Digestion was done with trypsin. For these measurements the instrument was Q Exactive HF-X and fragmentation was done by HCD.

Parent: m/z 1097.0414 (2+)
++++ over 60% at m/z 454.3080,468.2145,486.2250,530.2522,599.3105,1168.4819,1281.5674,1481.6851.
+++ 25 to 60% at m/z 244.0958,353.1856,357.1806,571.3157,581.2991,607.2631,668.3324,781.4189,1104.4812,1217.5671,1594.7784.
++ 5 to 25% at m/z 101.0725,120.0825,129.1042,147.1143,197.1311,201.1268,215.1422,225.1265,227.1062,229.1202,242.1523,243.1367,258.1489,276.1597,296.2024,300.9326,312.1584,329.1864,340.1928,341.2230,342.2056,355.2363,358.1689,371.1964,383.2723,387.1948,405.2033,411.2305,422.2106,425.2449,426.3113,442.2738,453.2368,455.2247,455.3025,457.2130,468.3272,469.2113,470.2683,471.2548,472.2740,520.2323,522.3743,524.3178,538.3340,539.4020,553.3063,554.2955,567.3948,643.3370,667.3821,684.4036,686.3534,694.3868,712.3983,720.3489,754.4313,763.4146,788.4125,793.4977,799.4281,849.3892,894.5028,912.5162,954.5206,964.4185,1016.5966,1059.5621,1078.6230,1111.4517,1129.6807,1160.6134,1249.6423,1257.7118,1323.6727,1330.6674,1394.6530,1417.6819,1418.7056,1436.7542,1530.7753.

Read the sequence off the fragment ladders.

With a charge of 2+, the precursor at m/z 1097.0414 amounts to 2192.068 Da as a neutral molecule.

y series, reading in from the C-terminus, initial value water plus a proton (19.018):
y1 147.1143: +128.0965 = K
y2 276.1597: +129.0454 = E
y3 405.2033: +129.0436 = E
y4 520.2323: +115.0290 = D
y5 607.2631: +87.0308 = S
y6 720.3489: +113.0858 = L/I
y7 849.3892: +129.0403 = E
y8 964.4185: +115.0293 = D
y9 1111.4517: +147.0332 = M(+15.99)
y10 1168.4819: +57.0302 = G
y11 1281.5674: +113.0855 = L/I
y12 1394.6530: +113.0856 = L/I
y13 1481.6851: +87.0321 = S
y14 1594.7784: +113.0933 = L/I
What remains between the final y ion and the whole peptide (MH+)? 598.30 = a gap, not read here

The b ions, taken from the N-terminus, build up from a proton (1.007):
b2 243.1367: +242.1294 = possibly E + L/I, or K + N
b3 371.1964: +128.0597 = Q
b4 486.2250: +115.0286 = D
b5 599.3105: +113.0855 = L/I
b6 712.3983: +113.0878 = L/I
b7 799.4281: +87.0298 = S
b8 912.5162: +113.0881 = L/I

Reading, N- to C-terminus: [242.1294 Da]QDLLSLLGM(ox)DELSDEEK (unresolved stretches are given as masses). Mass does not tell L from I, so L stands for either.

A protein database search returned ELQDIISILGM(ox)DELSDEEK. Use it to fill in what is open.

242.1294 = EL (calculated 242.127)
Its calculated mass is 2192.041 Da, and the precursor gives 2192.068.

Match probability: 99%
Annotated peaks: 101.0725 is imm(Q), 129.1042 is y1-H2O, 147.1143 is y1, 201.1268 is internal IS, 215.1422 is a2, 225.1265 is b2-H2O, 229.1202 is internal DI, 242.1523 is internal LQ, 243.1367 is b2, 244.0958 is internal QD, 258.1489 is y2-H2O, 276.1597 is y2, 342.2056 is internal DII, 353.1856 is b3-H2O, 357.1806 is internal LQD, 371.1964 is b3, 387.1948 is y3-H2O, 405.2033 is y3, 468.2145 is b4-H2O, 470.2683 is internal LQDI, 486.2250 is b4, 520.2323 is y4, 571.3157 is a5, 581.2991 is b5-H2O, 599.3105 is b5, 607.2631 is y5, 684.4036 is a6, 694.3868 is b6-H2O, 712.3983 is b6, 720.3489 is y6, 781.4189 is b7-H2O, 799.4281 is b7, 849.3892 is y7, 894.5028 is b8-H2O, 912.5162 is b8, 964.4185 is y8, 1104.4812 is y10-CH4SO, 1111.4517 is y9, 1168.4819 is y10, 1217.5671 is y11-CH4SO, 1281.5674 is y11, 1394.6530 is y12, 1417.6819 is y13-CH4SO, 1481.6851 is y13, 1530.7753 is y14-CH4SO, 1594.7784 is y14